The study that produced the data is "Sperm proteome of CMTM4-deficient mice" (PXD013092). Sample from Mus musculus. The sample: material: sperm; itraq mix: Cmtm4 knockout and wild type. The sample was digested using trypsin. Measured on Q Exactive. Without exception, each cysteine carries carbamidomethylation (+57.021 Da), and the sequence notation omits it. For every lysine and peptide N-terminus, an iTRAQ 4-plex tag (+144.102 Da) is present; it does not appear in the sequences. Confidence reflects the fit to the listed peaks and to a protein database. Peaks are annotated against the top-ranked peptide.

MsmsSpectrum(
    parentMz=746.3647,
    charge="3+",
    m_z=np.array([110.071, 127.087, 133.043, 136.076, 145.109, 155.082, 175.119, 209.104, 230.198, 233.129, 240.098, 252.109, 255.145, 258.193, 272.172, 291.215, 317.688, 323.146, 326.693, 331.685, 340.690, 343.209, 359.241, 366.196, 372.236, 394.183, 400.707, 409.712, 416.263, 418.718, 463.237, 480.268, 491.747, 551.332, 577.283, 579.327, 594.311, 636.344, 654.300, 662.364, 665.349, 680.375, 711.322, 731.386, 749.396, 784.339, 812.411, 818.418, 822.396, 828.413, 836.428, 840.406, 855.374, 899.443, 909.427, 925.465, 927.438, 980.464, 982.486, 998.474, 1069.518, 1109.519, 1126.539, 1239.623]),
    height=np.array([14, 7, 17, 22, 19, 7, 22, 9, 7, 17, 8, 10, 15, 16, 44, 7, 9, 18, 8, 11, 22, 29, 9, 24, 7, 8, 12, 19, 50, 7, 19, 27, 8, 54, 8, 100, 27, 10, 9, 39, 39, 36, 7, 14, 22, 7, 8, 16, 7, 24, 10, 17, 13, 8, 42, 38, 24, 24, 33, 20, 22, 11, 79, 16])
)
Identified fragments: 110.071 immonium H | 127.087 int GP-CO | 133.043 immonium C(cam) | 136.076 immonium Y | 145.109 tag ion | 155.082 int GP | 175.119 y1 | 209.104 int HA | 230.198 a1 | 252.109 int NH | 255.145 y2-NH3 | 258.193 b1 | 272.172 y2 | 323.146 int ANH | 343.209 y3 | 359.241 b2 | 394.183 int ANHA | 416.263 b3 | 463.237 y8^2 | 480.268 y4 | 491.747 y9^2 | 551.332 a4 | 577.283 y5-NH3 | 579.327 b4 | 594.311 y5 | 654.300 int PYANHA | 662.364 b5-H2O | 665.349 y6 | 680.375 b5 | 812.411 a6 | 822.396 b6-H2O | 828.413 y7 | 840.406 b6 | 899.443 a7 | 909.427 b7-H2O | 925.465 y8 | 927.438 b7 | 980.464 b8-H2O | 982.486 y9 | 998.474 b8 | 1069.518 y10 | 1109.519 y11-NH3 | 1126.539 y11 | 1239.623 y12
Putative IDs:
#1 LTGYTCSAIGSGPYANHAPR (0.99)
Modifications: only the fixed ones
Molecular formula: C94[13C]3H149N28[15N]O30S
Calculated mass: 2236.0817 Da
Protein match: Tektin-5 (Tekt5, G5E8A8)
Precursor neutral mass: 2236.072 Da
Stretches of unproven order: none